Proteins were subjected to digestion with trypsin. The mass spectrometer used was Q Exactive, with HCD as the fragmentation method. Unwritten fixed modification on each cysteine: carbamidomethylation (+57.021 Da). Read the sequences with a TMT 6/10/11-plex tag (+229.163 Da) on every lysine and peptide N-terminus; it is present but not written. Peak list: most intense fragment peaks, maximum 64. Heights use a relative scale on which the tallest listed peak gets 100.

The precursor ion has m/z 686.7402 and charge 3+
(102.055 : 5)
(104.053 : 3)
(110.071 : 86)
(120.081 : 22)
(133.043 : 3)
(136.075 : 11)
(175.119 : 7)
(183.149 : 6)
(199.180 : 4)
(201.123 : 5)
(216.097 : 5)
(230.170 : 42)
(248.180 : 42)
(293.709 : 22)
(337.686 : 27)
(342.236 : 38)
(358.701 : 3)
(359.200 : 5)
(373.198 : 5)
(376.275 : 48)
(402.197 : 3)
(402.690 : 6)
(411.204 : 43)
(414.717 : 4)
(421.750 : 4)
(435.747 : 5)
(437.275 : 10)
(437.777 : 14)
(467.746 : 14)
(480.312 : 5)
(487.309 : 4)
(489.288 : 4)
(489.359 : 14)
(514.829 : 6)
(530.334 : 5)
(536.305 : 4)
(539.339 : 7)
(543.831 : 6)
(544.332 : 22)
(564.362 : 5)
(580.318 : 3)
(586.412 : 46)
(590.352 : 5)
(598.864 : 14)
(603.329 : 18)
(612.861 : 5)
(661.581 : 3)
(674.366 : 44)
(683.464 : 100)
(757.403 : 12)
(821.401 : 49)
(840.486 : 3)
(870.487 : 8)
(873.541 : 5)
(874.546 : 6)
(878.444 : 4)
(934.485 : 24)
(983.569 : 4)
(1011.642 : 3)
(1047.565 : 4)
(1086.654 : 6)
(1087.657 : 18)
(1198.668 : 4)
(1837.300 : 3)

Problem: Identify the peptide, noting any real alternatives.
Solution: ASTNAM[Oxidation]LISAGLPPLK [0.99]

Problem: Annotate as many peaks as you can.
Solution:
104.05 → imm M
201.12 → internal IS
216.10 → internal TN
230.17 → intact tag
293.71 → y3++
342.24 → y4++
376.28 → y1+
489.29 → b3+
489.36 → y2+
586.41 → y3+
603.33 → b4+
674.37 → b5+
683.46 → y4+
757.40 → b6-CH4SO+
821.40 → b6+
870.49 → b7-CH4SO+
934.49 → b7+
983.57 → b8-CH4SO+
1011.64 → y8+
1047.57 → b8+
1198.67 → b11-CH4SO+

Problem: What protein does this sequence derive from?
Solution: ATP-dependent RNA helicase DHX15 (Dhx15, O35286), residues 63 to 78.